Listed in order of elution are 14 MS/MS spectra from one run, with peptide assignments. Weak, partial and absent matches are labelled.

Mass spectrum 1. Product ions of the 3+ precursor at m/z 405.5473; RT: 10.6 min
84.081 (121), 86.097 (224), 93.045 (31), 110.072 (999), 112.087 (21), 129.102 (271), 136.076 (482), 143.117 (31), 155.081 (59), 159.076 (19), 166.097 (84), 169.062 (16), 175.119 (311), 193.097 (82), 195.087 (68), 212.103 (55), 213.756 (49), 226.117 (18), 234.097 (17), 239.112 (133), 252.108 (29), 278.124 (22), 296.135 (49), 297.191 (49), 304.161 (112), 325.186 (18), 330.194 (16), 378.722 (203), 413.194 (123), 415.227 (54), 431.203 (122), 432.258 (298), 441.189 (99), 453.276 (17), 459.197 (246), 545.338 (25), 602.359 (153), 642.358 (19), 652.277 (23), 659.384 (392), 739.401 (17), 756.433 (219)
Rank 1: HTGYPGGIKER
Confidence: near certain, 99%
Molecular formula: C53H83N17O16
Error: -0.2 ppm
Share of listed intensity explained: 84%
Cleavages seen: 9 of 10
Neutral mass: 1213.620 Da
Marked peaks: K-NH3 immonium 84.081, L/I immonium 86.097, H immonium 110.072, R-NH3 immonium 112.087, Y immonium 136.076, internal-PG 155.081, internal-TG 159.076, y1 175.119, internal-PGG 212.103, b2 239.112, b3-H2O 278.124, b3 296.135, y2 304.161, internal-PGGI 325.186, y6^2 330.194, y7^2 378.722, y3-NH3 415.227, a4 431.203, y3 432.258, b4-H2O 441.189, b4 459.197, y4 545.338, y5 602.359, y6-NH3 642.358, b7-H2O 652.277, y6 659.384, y7-NH3 739.401, y7 756.433

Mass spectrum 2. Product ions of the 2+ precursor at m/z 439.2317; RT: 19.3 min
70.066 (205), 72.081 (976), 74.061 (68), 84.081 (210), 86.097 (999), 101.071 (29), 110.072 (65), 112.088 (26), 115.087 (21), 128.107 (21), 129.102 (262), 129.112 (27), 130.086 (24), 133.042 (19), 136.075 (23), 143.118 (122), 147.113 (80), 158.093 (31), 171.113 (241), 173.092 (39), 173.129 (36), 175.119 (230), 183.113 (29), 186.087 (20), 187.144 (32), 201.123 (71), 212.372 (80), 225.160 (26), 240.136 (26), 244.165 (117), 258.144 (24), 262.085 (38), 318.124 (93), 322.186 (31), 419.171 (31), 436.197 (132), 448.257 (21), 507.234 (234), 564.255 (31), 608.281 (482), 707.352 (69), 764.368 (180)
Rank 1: LGVTATC(+57.02)R
Confidence: near certain, 99%
Molecular formula: C35H64N12O12S
Error: +0.1 ppm
Share of listed intensity explained: 76%
Cleavages seen: 6 of 7
Neutral mass: 876.449 Da
Marked peaks: V immonium 72.081, T immonium 74.061, L/I immonium 86.097, R-NH3 immonium 112.088, R immonium 129.112, C(cam) immonium 133.042, a2 143.118, y1-NH3 158.093, b2 171.113, internal-TA 173.092, internal-VT-CO 173.129, y1 175.119, internal-VT-H2O 183.113, internal-VT 201.123, internal-GVT-H2O 240.136, internal-GVT 258.144, internal-TC(+57.02) 262.085, y2-NH3 318.124, y3-NH3 419.171, y3 436.197, y4 507.234, y5 608.281, y6 707.352, y7 764.368

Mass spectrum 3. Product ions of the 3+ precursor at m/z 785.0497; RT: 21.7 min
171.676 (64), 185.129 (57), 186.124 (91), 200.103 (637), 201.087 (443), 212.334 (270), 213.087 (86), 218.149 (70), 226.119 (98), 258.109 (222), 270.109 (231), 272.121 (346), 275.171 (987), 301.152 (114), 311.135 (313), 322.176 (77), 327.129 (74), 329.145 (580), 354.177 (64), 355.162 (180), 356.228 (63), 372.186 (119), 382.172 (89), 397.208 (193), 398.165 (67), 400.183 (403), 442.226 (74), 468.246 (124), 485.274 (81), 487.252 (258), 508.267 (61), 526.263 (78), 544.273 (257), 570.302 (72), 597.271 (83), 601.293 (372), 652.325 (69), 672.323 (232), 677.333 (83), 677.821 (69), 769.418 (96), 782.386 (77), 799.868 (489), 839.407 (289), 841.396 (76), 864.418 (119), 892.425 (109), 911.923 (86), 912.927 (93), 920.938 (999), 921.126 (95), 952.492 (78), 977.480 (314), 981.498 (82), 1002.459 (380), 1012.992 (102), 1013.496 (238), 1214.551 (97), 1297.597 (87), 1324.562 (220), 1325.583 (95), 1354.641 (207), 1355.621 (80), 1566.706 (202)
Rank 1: AGAEALGGKGGGGRPDMAQAGGPDGAK
Confidence: near certain, 99%
Molecular formula: C95H157N33O35S
Error: +1.4 ppm
Share of listed intensity explained: 73%
Cleavages seen: 14 of 26
Neutral mass: 2352.127 Da
Marked peaks: internal-AL 185.129, internal-GK 186.124, b3 200.103, internal-AE 201.087, internal-PD 213.087, y2 218.149, internal-GAE 258.109, internal-GPD 270.109, internal-AEA 272.121, y3 275.171, y7^2 301.152, b4-H2O 311.135, internal-GGPD 327.129, b4 329.145, internal-LGGK 356.228, y4-H2O 372.186, b5-H2O 382.172, b5 400.183, y5 487.252, y6-H2O 526.263, y6 544.273, b14^2 570.302, y7 601.293, y8 672.323, y9-H2O 782.386, y18^2 799.868, b19^2 841.396, y20^2 892.425, y21-H2O^2 911.923, y21^2 920.938, y22^2 977.480, y11 1002.459, y23^2 1012.992, y23^2 iso1 1013.496, y13 1214.551

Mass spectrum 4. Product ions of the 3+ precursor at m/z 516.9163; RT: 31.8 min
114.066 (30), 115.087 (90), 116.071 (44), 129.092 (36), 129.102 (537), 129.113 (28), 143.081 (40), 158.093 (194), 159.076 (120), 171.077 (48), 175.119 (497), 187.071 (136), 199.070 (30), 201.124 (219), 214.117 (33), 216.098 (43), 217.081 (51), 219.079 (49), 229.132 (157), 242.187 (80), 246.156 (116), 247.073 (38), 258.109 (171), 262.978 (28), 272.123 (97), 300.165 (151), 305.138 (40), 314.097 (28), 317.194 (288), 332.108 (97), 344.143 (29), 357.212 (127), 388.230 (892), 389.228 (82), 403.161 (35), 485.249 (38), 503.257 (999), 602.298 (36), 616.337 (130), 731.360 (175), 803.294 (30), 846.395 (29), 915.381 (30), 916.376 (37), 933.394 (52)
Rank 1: LKDMNTDDLDAAAR
Confidence: toss-up, 50%
Not ruled out: LKDMNTDDIDAAAR (toss-up, 50%)
Leucine and isoleucine cannot be told apart here.
Neutral mass: 1547.727 Da
Marked peaks (first sequence): internal-AA-CO 115.087, R immonium 129.113, internal-AA 143.081, y1-NH3 158.093, internal-DA-CO 159.076, y1 175.119, internal-DA 187.071, internal-TD-H2O 199.070, internal-AAA 214.117, internal-NT 216.098, internal-TD 217.081, internal-DM-CO 219.079, y2-NH3 229.132, b2 242.187, y2 246.156, internal-DM 247.073, internal-DAA 258.109, y3-NH3 300.165, internal-TDD-H2O 314.097, y3 317.194, internal-TDD 332.108, internal-DDL 344.143, b3 357.212, y4 388.230, y5-H2O 485.249, y5 503.257, b5 602.298, y6 616.337, y7 731.360, y8 846.395, b8-H2O 915.381, b8-NH3 916.376, b8 933.394

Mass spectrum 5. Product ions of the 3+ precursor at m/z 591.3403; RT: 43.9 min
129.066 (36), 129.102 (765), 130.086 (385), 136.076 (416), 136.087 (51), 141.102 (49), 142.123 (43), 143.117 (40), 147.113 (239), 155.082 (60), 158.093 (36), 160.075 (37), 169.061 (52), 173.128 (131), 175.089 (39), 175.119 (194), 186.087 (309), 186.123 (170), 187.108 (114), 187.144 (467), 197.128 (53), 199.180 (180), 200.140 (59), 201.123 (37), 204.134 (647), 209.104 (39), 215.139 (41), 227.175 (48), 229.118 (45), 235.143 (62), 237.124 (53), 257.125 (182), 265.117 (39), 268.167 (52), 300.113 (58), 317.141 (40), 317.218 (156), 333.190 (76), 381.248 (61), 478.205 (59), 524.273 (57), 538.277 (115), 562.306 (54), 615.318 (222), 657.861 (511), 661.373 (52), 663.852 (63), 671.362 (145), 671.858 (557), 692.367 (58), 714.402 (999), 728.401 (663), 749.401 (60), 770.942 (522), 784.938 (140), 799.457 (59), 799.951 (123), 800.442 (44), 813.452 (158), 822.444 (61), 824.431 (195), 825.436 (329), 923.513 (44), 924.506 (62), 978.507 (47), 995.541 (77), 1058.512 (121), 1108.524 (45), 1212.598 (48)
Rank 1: C(+57.02)RVTVMTARPGILIGK
Confidence: very likely, 90%
Molecular formula: C76H138N24O20S2
Error: +1.7 ppm
Share of listed intensity explained: 42%
Cleavages seen: 7 of 15
Neutral mass: 1770.999 Da
Marked peaks: y1-H2O 129.102, y1-NH3 130.086, y1 147.113, y2-H2O 186.123, y2-NH3 187.108, y2 204.134, internal-PGI 268.167, b2-NH3 300.113, b2 317.141, y3 317.218, internal-PGIL 381.248, b9^2 538.277, b11^2 615.318, b12^2 671.858, b13^2 728.401, b14^2 784.938, b15^2 813.452, b9-NH3 1058.512, b11-NH3 1212.598

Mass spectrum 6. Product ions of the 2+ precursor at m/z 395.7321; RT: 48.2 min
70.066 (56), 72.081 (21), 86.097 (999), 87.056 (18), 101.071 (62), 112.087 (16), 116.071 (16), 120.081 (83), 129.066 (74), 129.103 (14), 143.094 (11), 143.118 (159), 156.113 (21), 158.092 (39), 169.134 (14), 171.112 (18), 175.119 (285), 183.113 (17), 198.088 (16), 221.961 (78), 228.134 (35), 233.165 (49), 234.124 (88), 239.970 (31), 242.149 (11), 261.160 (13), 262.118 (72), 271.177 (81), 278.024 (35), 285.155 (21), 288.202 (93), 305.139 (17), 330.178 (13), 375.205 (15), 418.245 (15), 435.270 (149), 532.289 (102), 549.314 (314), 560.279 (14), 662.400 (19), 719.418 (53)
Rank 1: AGLNFIR
Confidence: near certain, 99%
Molecular formula: C36H59N11O9
Error: -0.1 ppm
Share of listed intensity explained: 89%
Cleavages seen: 6 of 6
Neutral mass: 789.450 Da
Marked peaks: L/I immonium 86.097, N immonium 87.056, a2 101.071, R-NH3 immonium 112.087, F immonium 120.081, b2 129.066, internal-GL-CO 143.118, y1-NH3 158.092, internal-GL 171.112, y1 175.119, internal-LN 228.134, internal-FI-CO 233.165, internal-NF-CO 234.124, b3 242.149, internal-FI 261.160, internal-NF 262.118, y2-NH3 271.177, internal-GLN 285.155, y2 288.202, internal-LNF 375.205, y3-NH3 418.245, y3 435.270, y4-NH3 532.289, y4 549.314, y5 662.400, y6 719.418

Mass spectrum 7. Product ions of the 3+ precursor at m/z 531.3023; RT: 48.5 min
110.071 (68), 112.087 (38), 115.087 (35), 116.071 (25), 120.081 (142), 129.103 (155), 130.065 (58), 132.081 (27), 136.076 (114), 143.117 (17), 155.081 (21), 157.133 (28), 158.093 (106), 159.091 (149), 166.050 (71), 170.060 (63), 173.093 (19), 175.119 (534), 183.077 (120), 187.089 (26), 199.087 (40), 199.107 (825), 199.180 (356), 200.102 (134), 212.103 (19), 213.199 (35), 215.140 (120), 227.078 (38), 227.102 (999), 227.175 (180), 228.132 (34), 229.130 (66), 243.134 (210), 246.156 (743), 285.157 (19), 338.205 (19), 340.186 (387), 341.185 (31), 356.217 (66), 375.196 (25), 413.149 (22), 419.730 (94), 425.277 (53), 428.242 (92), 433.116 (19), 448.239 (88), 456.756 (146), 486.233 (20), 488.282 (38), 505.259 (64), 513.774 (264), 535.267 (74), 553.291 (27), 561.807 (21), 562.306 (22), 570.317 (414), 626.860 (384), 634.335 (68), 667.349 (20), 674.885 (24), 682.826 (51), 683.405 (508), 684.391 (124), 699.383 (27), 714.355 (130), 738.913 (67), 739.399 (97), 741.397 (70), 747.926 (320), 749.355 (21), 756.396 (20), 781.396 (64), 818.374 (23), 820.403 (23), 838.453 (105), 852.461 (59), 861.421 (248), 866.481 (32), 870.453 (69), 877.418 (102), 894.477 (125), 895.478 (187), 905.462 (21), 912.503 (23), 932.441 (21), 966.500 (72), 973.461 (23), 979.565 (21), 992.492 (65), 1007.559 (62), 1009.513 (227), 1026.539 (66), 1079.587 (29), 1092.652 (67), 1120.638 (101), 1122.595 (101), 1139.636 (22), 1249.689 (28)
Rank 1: PELIINGPGGRLEAR
Confidence: near certain, 99%
Molecular formula: C69H118N22O21
Error: +0.6 ppm
Share of listed intensity explained: 72%
Cleavages seen: 11 of 14
Neutral mass: 1590.885 Da
Marked peaks: R-NH3 immonium 112.087, internal-GP 155.081, y1-NH3 158.093, y1 175.119, a2 199.107, internal-LI-CO 199.180, internal-GPG 212.103, internal-EL-CO 215.140, b2 227.102, internal-LI 227.175, internal-IN 228.132, y2-NH3 229.130, internal-EL 243.134, y2 246.156, internal-ING 285.157, internal-ELI-H2O 338.205, b3 340.186, internal-ELI 356.217, y3 375.196, y8-NH3^2 419.730, y8^2 428.242, y9-NH3^2 448.239, y9^2 456.756, y4 488.282, y10-NH3^2 505.259, y10^2 513.774, y11-NH3^2 561.807, y11-NH3^2 iso1 562.306, y11^2 570.317, y12^2 626.860, y13-NH3^2 674.885, y13^2 683.405, y14-H2O^2 738.913, y14-NH3^2 739.399, y7-NH3 741.397, y14^2 747.926, y8-NH3 838.453, y9-H2O 894.477, y9-NH3 895.478, y9 912.503, y10-NH3 1009.513, y10 1026.539, y11-NH3 1122.595, y11 1139.636

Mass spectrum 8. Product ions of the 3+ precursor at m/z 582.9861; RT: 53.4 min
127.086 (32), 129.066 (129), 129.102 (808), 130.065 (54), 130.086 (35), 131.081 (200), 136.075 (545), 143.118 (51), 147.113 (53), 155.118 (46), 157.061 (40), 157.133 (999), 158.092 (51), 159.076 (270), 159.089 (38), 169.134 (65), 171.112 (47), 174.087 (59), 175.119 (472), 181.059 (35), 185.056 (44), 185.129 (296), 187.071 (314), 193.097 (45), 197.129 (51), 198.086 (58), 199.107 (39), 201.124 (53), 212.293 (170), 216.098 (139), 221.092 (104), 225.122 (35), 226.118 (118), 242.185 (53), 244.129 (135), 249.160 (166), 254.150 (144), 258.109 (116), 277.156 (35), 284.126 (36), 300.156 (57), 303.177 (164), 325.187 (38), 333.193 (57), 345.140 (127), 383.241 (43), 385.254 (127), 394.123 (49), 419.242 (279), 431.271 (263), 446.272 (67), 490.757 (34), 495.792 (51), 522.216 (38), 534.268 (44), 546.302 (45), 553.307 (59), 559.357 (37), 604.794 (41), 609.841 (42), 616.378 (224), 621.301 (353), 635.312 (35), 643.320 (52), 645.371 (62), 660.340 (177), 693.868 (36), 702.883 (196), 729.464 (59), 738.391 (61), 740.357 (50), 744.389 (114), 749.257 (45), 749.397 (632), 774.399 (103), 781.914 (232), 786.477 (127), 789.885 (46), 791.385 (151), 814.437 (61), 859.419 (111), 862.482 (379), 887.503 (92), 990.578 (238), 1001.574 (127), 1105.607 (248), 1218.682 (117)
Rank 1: ALSAGELDKIKADM(+15.99)IR
Confidence: near certain, 99%
Molecular formula: C74H131N21O25S
Error: +1.1 ppm
Share of listed intensity explained: 43%
Cleavages seen: 10 of 15
Neutral mass: 1745.936 Da
Marked peaks: a2 157.133, y1-NH3 158.092, y1 175.119, b2 185.129, internal-SAG-H2O 198.086, internal-SAG 216.098, b3-H2O 254.150, internal-AGE 258.109, internal-GEL 300.156, b4-H2O 325.187, internal-SAGE 345.140, y8^2 495.792, y9^2 553.307, y10^2 609.841, y5 621.301, y12-H2O^2 693.868, y12^2 702.883, y13^2 738.391, y6 749.397, y14^2 781.914, y7 862.482, y8 990.578, y9 1105.607, y10 1218.682

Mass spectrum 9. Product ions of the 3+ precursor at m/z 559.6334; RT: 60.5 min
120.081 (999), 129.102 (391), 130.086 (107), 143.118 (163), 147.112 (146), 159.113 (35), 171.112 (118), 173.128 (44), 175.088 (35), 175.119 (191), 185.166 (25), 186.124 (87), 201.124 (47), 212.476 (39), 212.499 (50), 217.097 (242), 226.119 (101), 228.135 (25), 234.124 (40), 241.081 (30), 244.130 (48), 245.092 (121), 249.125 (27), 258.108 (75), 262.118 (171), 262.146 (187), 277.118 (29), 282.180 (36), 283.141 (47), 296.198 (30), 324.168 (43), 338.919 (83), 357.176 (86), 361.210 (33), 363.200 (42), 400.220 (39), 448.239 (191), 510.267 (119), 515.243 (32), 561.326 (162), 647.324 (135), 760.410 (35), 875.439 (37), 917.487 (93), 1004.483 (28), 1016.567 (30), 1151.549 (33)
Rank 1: FNVGDKVDAAVISVDK
Confidence: near certain, 99%
Molecular formula: C74H121N19O25
Error: +0.2 ppm
Share of listed intensity explained: 65%
Cleavages seen: 8 of 15
Neutral mass: 1675.878 Da
Marked peaks: F immonium 120.081, y1-H2O 129.102, y1-NH3 130.086, internal-AV-CO 143.118, y1 147.112, internal-AV 171.112, internal-IS-CO 173.128, internal-IS 201.124, a2 234.124, y2-H2O 244.130, b2-NH3 245.092, internal-DAA 258.108, b2 262.118, internal-VDAA 357.176, y3 361.210, internal-VGDK 400.220, y4 448.239, y5 561.326, b7 760.410, b8 875.439, y9 917.487, y10 1016.567

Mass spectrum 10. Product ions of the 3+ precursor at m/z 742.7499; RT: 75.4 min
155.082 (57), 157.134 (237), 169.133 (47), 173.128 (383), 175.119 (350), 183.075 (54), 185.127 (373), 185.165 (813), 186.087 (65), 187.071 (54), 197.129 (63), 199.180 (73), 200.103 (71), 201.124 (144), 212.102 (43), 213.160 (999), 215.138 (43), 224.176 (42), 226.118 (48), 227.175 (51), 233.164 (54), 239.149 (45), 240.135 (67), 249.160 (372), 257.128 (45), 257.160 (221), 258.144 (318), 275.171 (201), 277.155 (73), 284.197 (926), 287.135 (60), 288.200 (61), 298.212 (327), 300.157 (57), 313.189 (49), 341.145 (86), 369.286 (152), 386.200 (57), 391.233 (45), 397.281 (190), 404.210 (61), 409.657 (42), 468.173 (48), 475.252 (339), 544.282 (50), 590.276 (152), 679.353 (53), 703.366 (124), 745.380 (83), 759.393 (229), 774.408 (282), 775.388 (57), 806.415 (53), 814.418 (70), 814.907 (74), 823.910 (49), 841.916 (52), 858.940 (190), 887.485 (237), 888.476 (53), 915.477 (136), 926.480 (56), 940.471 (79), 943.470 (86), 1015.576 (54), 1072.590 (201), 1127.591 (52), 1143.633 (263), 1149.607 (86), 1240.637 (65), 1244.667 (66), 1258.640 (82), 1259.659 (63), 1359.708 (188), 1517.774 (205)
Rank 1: VLALIAQATGDASKLALDAEQK
Confidence: near certain, 99%
Molecular formula: C97H168N26O33
Error: +0.5 ppm
Share of listed intensity explained: 65%
Cleavages seen: 13 of 21
Neutral mass: 2225.228 Da
Marked peaks: internal-LA-CO 157.134, internal-LA 185.127, a2 185.165, internal-DA 187.071, internal-LI-CO 199.180, internal-AQ 200.103, b2 213.160, internal-LI 227.175, y2-H2O 257.160, y2-NH3 258.144, y2 275.171, b3 284.197, y5-NH3^2 287.135, internal-LAL 298.212, internal-ALD 300.157, internal-IAQ 313.189, a4 369.286, y3-H2O 386.200, b4 397.281, y3 404.210, y4 475.252, y5 590.276, y6 703.366, y15^2 759.393, y7 774.408, y16-H2O^2 814.418, y16-NH3^2 814.907, y17^2 858.940, y8 887.485, y18^2 915.477, y9 1015.576, y15 1517.774

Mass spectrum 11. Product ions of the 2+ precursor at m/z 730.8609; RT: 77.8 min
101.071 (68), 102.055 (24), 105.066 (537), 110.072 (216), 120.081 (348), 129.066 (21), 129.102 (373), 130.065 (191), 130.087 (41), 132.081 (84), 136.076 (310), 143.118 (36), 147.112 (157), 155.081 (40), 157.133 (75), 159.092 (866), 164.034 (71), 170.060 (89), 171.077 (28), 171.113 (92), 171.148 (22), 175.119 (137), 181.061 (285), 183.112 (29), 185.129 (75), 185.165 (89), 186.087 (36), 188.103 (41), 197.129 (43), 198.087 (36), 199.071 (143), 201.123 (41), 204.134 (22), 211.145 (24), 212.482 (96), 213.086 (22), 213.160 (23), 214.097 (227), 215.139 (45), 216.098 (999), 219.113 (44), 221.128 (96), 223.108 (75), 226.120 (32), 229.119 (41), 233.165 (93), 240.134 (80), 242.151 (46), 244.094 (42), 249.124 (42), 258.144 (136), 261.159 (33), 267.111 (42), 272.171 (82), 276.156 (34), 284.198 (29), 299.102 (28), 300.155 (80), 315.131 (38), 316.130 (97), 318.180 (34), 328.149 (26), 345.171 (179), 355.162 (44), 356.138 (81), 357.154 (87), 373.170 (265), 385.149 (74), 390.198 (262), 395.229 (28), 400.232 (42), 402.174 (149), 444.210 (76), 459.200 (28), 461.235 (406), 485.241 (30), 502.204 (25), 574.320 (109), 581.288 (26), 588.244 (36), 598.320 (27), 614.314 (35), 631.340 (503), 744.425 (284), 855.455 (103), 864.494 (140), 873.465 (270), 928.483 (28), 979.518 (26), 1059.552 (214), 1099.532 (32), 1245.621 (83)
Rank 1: SQWWEIGLANEK
Confidence: near certain, 99%
Molecular formula: C67H97N17O20
Error: -1.6 ppm
Share of listed intensity explained: 58%
Cleavages seen: 10 of 11
Neutral mass: 1459.707 Da
Marked peaks: Q immonium 101.071, E immonium 102.055, y1-H2O 129.102, y1-NH3 130.087, internal-IG-CO 143.118, y1 147.112, internal-LA-CO 157.133, W immonium 159.092, internal-IG 171.113, internal-LA 185.129, internal-AN 186.087, a2 188.103, b2-H2O 198.087, b2-NH3 199.071, b2 216.098, internal-GLA 242.151, internal-NE 244.094, y2-H2O 258.144, y2 276.156, internal-IGL 284.198, internal-EIG 300.155, internal-ANE 315.131, internal-WE 316.130, y3-NH3 373.170, b3-NH3 385.149, y3 390.198, b3 402.174, y4-NH3 444.210, y4 461.235, internal-WWE 502.204, y5 574.320, y6-NH3 614.314, y6 631.340, y7 744.425, y8-H2O 855.455, y8 873.465, y9 1059.552, y10 1245.621

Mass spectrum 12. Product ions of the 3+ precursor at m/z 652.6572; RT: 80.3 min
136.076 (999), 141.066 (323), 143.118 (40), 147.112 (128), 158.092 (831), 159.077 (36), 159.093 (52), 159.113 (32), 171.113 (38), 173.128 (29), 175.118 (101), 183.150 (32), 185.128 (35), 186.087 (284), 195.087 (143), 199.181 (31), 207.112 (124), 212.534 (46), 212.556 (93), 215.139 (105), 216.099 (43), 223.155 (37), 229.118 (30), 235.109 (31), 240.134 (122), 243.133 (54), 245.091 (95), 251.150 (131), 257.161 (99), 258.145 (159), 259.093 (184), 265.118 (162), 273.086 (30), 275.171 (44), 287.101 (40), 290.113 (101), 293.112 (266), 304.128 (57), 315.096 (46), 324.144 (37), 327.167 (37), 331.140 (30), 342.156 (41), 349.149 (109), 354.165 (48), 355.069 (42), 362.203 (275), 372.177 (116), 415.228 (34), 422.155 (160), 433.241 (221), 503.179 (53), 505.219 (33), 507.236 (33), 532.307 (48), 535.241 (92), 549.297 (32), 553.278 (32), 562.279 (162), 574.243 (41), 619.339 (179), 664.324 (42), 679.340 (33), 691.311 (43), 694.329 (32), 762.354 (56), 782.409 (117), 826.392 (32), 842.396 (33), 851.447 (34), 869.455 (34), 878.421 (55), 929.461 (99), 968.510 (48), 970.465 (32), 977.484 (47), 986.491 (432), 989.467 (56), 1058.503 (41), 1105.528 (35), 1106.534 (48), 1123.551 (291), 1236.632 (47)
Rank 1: NAYEELLHGFYSVASQK
Confidence: near certain, 99%
Molecular formula: C89H130N22O28
Error: +3.7 ppm
Share of listed intensity explained: 78%
Cleavages seen: 12 of 16
Neutral mass: 1954.950 Da
Marked peaks: Y immonium 136.076, internal-AS-H2O 141.066, internal-VA-CO 143.118, y1 147.112, a2 158.092, internal-AS 159.077, internal-VA 171.113, b2 186.087, internal-HG 195.087, internal-AY-CO 207.112, internal-EL-CO 215.139, internal-SQ 216.099, internal-LH-CO 223.155, internal-AY 235.109, internal-EL 243.133, internal-LH 251.150, y2-H2O 257.161, y2-NH3 258.145, internal-EE 259.093, internal-YE-CO 265.118, y2 275.171, internal-YE 293.112, b3-H2O 331.140, internal-HGF 342.156, b3 349.149, internal-EEL-H2O 354.165, y3 362.203, internal-EEL 372.177, y4-H2O 415.228, internal-YEE 422.155, y4 433.241, internal-HGFY 505.219, y5 532.307, internal-YEEL 535.241, y10-H2O^2 553.278, y10^2 562.279, y6 619.339, b13^2 762.354, y7 782.409, b8 970.465, y9 986.491, y10-NH3 1106.534, y10 1123.551, y11 1236.632

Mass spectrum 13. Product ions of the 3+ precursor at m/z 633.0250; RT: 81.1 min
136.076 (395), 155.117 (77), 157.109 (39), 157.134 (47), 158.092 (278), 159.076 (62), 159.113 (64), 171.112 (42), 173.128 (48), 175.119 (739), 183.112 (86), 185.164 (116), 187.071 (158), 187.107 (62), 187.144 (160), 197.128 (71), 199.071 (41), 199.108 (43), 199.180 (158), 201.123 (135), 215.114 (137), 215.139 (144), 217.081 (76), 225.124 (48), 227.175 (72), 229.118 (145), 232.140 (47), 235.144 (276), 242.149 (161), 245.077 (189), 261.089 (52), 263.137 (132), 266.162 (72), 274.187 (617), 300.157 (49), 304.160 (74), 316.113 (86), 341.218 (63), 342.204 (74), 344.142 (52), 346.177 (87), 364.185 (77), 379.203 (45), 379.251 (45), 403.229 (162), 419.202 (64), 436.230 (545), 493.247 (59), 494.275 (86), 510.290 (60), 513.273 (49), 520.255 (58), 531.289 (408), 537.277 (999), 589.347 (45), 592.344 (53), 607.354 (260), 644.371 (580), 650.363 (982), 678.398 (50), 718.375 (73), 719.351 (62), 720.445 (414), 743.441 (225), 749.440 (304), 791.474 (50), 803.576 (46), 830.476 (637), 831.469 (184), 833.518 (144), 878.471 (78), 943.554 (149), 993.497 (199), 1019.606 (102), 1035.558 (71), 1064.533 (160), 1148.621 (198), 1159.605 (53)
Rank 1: KHDILLIADEVITGFGR
Confidence: near certain, 99%
Molecular formula: C86H141N23O25
Error: +3.3 ppm
Share of listed intensity explained: 58%
Cleavages seen: 14 of 16
Neutral mass: 1896.053 Da
Marked peaks: y1-H2O 157.109, y1-NH3 158.092, internal-TG 159.076, y1 175.119, internal-AD 187.071, internal-IT-CO 187.144, internal-IT-H2O 197.128, internal-IL-CO 199.180, internal-DI-CO 201.123, y2-NH3 215.114, internal-IT 215.139, internal-DE-CO 217.081, internal-IL 227.175, internal-DI 229.118, y2 232.140, internal-DE 245.077, b2 266.162, internal-IAD 300.157, internal-ADE 316.113, internal-DIL 342.204, internal-DEV 344.142, y3 379.203, y4-NH3 419.202, y4 436.230, b4 494.275, b9^2 510.290, y5-NH3 520.255, y5 537.277, b5-H2O 589.347, b5 607.354, y6 650.363, b6 720.445, y7 749.440, b7 833.518, y8 878.471, y9 993.497, b9 1019.606, y10 1064.533, b10 1148.621, y11-H2O 1159.605
Another precursor seems to contribute: VYTLMESEISVLQVER [z=3] - b2 263.137, y2 304.160, b3 364.185, y3 403.229, y4 531.289, y5 644.371, y6 743.441, y7 830.476, y8 943.554

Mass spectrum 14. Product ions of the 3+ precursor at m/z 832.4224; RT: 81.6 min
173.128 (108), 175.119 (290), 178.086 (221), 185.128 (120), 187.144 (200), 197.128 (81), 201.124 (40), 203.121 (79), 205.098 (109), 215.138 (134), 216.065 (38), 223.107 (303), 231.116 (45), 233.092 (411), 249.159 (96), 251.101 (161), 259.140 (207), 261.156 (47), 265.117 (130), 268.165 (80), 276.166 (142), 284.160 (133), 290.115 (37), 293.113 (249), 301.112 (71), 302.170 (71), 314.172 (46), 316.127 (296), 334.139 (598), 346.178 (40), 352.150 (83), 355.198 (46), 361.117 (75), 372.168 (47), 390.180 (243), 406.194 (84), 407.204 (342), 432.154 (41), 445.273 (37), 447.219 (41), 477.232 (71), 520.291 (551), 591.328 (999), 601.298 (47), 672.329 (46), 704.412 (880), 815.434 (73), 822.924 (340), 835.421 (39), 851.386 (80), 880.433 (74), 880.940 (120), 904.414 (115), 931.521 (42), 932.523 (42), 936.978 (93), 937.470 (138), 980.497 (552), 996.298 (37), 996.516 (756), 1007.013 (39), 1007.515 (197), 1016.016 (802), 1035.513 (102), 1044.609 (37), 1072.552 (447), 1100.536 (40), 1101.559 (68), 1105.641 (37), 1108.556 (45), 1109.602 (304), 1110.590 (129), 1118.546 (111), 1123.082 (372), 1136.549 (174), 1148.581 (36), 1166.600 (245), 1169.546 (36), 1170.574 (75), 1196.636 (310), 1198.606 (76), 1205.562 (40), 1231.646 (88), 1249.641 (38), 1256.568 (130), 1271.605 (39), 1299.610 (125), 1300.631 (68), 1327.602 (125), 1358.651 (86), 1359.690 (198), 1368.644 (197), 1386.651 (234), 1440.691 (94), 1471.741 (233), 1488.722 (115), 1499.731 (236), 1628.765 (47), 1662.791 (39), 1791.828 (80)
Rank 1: YSTLASLDREYSLYEIAIMTR
Confidence: near certain, 99%
Molecular formula: C111H175N27O36S
Error: +1.6 ppm
Share of listed intensity explained: 81%
Cleavages seen: 20 of 20
Neutral mass: 2494.245 Da
Marked peaks: internal-SL-CO 173.128, y1 175.119, internal-LA 185.128, internal-TL-CO 187.144, internal-TL-H2O 197.128, internal-SL 201.124, internal-TL 215.138, a2 223.107, b2-H2O 233.092, b2 251.101, y2-NH3 259.140, internal-EY-CO 265.117, y2 276.166, internal-STL-H2O 284.160, internal-EY 293.113, internal-STL 302.170, internal-EIA 314.172, b3-H2O 334.139, internal-IMT 346.178, b3 352.150, y3-NH3 390.180, internal-LYE 406.194, y3 407.204, b4-H2O 447.219, internal-YEIA 477.232, y4 520.291, y5 591.328, y6 704.412, y7-H2O 815.434, y13^2 822.924, y14^2 880.433, y14^2 iso1 880.940, y15^2 936.978, y16^2 980.497, y8 996.516, y17-H2O^2 1007.013, b9 1007.515, y17^2 1016.016, y18^2 1072.552, b19-H2O^2 1101.559, a10 1108.556, y9 1109.602, b10-H2O 1118.546, y19^2 1123.082, b10 1136.549, y20^2 1166.600, y10 1196.636, b11 1299.610, a12 1358.651, y11 1359.690, b12-H2O 1368.644, b12 1386.651, a13 1471.741, y12 1488.722, b13 1499.731, b14 1662.791, b15 1791.828

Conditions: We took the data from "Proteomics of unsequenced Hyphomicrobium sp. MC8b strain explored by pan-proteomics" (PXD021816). Biological source: Hyphomicrobium sp. MC8b. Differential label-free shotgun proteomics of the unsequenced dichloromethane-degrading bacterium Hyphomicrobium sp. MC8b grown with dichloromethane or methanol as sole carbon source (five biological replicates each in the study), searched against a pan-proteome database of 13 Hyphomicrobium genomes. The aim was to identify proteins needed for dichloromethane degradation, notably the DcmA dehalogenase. Experimental condition: strain: MC8b; material: cells; medium: mineral minimal medium; time: exponential phase; genome: PRJEB40967. Peptides were generated by digestion with trypsin. Data were collected on Q Exactive HF.